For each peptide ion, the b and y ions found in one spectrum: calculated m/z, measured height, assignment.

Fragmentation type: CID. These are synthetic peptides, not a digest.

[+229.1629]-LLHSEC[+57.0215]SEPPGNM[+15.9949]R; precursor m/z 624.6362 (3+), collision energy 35
295.639, 0.03 (y5^2)
297.202, 0.03 (b3^2)
340.718, 0.05 (b4^2)
343.254, 0.02 (b1)
344.166, 0.32 (y6^2)
405.240, 0.14 (b5^2)
456.338, 0.07 (b2)
485.255, 0.30 (b6^2)
493.219, 0.03 (y4)
528.771, 0.10 (b7^2)
532.218, 0.02 (y9^2)
590.271, 0.17 (y5)
593.397, 1.00 (b3)
596.740, 0.02 (y10^2)
641.819, 0.10 (b9^2)
680.429, 0.04 (b4)
687.324, 0.84 (y6)
690.345, 0.01 (b10^2)
718.856, 0.06 (b11^2)
775.877, 0.01 (b12^2)
809.472, 0.08 (b5)
816.367, 0.06 (y7)
849.395, 0.02 (b13^2)
903.399, 0.07 (y8)
969.503, 0.02 (b6)
1063.430, 0.05 (y9)
1185.577, 0.13 (b8)

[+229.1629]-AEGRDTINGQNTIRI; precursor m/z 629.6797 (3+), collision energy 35
322.190, 0.14 (b4^2)
379.703, 0.57 (b5^2)
430.250, 0.71 (b2)
487.271, 0.14 (b3)
543.791, 0.29 (b8^2)
565.320, 0.29 (y10^2)
572.301, 0.14 (b9^2)
616.378, 0.14 (y5)
636.331, 0.29 (b10^2)
693.352, 0.43 (b11^2)
729.395, 1.00 (y13^2)
744.436, 0.86 (y6)
800.418, 0.43 (b13^2)
801.458, 0.43 (y7)
915.501, 0.43 (y8)
1129.632, 0.14 (y10)

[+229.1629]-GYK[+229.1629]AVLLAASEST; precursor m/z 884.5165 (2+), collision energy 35
287.192, 0.01 (b1)
423.172, 0.03 (y4)
450.255, 0.01 (b2)
545.855, 0.43 (b6^2)
565.246, 0.02 (y6)
602.397, 0.73 (b7^2)
637.915, 1.00 (b8^2)
659.893, 0.04 (y11^2)
673.434, 0.96 (b9^2)
678.330, 0.02 (y7)
716.950, 0.44 (b10^2)
741.424, 0.02 (y12^2)
781.471, 0.74 (b11^2)
791.415, 0.02 (y8)
807.513, 0.09 (b3)
824.987, 0.78 (b12^2)
961.520, 0.02 (y10)
977.618, 0.13 (b5)
1090.703, 0.14 (b6)
1203.786, 0.14 (b7)
1274.824, 0.08 (b8)
1318.778, 0.01 (y11)
1345.861, 0.05 (b9)
1432.893, 0.01 (b10)

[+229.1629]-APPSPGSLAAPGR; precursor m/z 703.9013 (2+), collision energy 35
301.207, 0.27 (b1)
329.193, 0.03 (y3)
398.260, 0.02 (b2)
400.230, 0.02 (y4)
413.233, 0.03 (y9^2)
456.749, 0.02 (y10^2)
471.267, 0.02 (y5)
505.275, 0.03 (y11^2)
553.801, 1.00 (y12^2)
582.345, 0.04 (b4)
584.352, 0.01 (y6)
671.383, 0.01 (y7)
728.405, 0.01 (y8)
825.458, 0.10 (y9)
912.490, 0.04 (y10)
1007.572, 0.03 (b9)
1009.543, 0.07 (y11)
1078.609, 0.08 (b10)
1106.595, 0.65 (y12)